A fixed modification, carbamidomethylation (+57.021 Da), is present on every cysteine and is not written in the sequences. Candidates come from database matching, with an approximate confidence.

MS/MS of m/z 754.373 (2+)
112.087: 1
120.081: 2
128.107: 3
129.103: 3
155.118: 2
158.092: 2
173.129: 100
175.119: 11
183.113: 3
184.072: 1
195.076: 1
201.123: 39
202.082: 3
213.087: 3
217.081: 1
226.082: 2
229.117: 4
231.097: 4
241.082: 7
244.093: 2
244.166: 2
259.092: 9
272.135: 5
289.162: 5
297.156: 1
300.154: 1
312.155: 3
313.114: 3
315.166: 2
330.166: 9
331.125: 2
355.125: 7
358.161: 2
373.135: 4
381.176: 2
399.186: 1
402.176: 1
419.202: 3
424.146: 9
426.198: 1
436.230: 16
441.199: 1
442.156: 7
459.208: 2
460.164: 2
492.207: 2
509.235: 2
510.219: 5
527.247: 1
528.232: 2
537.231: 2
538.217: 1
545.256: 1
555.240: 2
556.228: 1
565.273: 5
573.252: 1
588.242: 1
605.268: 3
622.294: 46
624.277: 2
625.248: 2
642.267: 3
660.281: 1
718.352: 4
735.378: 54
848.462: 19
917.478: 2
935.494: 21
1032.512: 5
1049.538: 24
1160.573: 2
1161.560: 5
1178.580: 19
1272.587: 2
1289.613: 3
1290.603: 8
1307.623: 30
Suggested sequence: TVEENSILGEFNR
Confidence: firm, 99%
Formula: C64H102N18O24
Theoretical neutral mass: 1506.7314 Da
Explained intensity: 90%
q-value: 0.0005
Order taken from the database: T1-V2
Peak assignments: 112.087: imm. R-NH3 | 120.081: imm. F | 158.092: y1-NH3+ | 173.129: a2+ | 175.119: y1+ | 183.113: b2-H2O+ | 184.072: int(NS-H2O) | 201.123: b2+ | 202.082: int(NS) | 226.082: int(EN-H2O) | 229.117: int(VE) | 231.097: int(EE-CO) | 241.082: int(EE-H2O) | 244.093: int(EN) | 259.092: int(EE) | 272.135: y2-NH3+ | 289.162: y2+ | 297.156: int(NSI-H2O) | 300.154: int(LGE) | 312.155: b3-H2O+ | 313.114: int(ENS-H2O) | 315.166: int(NSI) | 330.166: b3+ | 331.125: int(ENS) | 355.125: int(EEN-H2O) | 358.161: int(VEE) | 373.135: int(EEN) | 419.202: y3-NH3+ | 436.230: y3+ | 441.199: b4-H2O+ | 459.208: b4+ | 460.164: int(EENS) | 545.256: a5+ | 555.240: b5-H2O+ | 556.228: b5-NH3+ | 565.273: y4+ | 573.252: b5+ | 605.268: y5-NH3+ | 622.294: y5+ | 642.267: b6-H2O+ | 660.281: b6+ | 718.352: y6-NH3+ | 735.378: y6+ | 848.462: y7+ | 917.478: y8-H2O+ | 935.494: y8+ | 1032.512: y9-NH3+ | 1049.538: y9+ | 1160.573: y10-H2O+ | 1161.560: y10-NH3+ | 1178.580: y10+ | 1289.613: y11-H2O+ | 1290.603: y11-NH3+ | 1307.623: y11+

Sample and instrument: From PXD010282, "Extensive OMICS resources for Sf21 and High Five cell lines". Organisms in this study: Spodoptera frugiperda and Trichoplusia ni. Sample details: strain: Sf21; material: cells; extract: tryptic peptides, high pH reversed-phase prefractionated; method: MaxQuant Andromeda peak list, HCD FTMS. The digestion used trypsin. Fragment peaks have been charge-reduced to 1+ wherever their charge could be determined.